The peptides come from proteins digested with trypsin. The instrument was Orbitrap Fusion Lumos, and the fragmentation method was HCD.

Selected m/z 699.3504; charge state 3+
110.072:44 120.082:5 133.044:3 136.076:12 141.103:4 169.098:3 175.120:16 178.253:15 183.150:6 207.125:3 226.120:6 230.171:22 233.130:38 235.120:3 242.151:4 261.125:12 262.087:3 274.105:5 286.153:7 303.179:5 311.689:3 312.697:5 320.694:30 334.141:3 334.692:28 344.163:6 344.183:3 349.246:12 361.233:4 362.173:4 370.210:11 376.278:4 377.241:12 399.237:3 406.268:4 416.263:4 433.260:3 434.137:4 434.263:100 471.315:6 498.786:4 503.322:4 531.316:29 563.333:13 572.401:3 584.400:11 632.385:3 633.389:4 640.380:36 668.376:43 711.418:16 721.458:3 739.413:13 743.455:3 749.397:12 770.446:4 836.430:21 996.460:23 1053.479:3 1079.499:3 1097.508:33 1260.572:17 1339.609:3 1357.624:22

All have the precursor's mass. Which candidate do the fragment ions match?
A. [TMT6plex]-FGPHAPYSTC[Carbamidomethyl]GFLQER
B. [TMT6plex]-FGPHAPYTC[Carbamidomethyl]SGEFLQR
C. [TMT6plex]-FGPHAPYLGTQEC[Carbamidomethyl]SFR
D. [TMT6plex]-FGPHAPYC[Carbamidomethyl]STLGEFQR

Answer: B ([TMT6plex]-FGPHAPYTC[Carbamidomethyl]SGEFLQR). The matched b and y ions number 12 for A, 17 for B, 11 for C and 13 for D.

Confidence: very strong
Peak labels:
mz,ion
175.120,y1
303.179,y2
416.263,y3
563.333,y4
749.397,y6
836.430,y7
996.460,y8
1097.508,y9
1260.572,y10
1357.624,y11
377.241,b1
434.263,b2
531.316,b3
668.376,b4
334.692,b4++
739.413,b5
370.210,b5++
286.153,y2-NH3
399.237,y3-NH3
1079.499,y9-H2O
1339.609,y11-H2O
349.246,a1
406.268,a2
503.322,a3
640.380,a4
711.418,a5
141.103,int. AP-CO
169.098,int. AP
207.125,int. PH-CO
233.130,int. PY-CO
235.120,int. PH
242.151,int. LQ
261.125,int. PY
262.087,int. TC[Carbamidomethyl]
274.105,int. SGE
334.141,int. GEF
344.163,int. PYT-H2O
362.173,int. PYT
434.137,int. C[Carbamidomethyl]SGE
110.072,immonium H
120.082,immonium F
133.044,immonium C(cam)
136.076,immonium Y
230.171,cleaved tag